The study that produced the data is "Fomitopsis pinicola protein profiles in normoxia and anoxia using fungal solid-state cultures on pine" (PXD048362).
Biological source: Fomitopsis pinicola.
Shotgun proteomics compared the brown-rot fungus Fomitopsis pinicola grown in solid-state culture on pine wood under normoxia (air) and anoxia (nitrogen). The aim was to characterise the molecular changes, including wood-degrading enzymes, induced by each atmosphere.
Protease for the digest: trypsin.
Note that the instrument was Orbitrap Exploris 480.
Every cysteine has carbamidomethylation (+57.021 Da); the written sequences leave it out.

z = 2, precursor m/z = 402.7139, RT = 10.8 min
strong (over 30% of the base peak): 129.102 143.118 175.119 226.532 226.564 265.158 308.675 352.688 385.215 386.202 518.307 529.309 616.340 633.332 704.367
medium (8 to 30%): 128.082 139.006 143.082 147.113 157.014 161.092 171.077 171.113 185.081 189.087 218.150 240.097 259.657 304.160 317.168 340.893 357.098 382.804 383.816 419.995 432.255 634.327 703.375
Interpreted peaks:
y1 175.119
y2 304.160
y3 432.255
y4 529.309
y4++ 265.158
y5 616.340
y5++ 308.675
y6 703.375
b2 189.087
b2-H2O 171.077
a2 161.092
Assignment: TSSPKER [0.99]
Share of listed intensity explained: 28%
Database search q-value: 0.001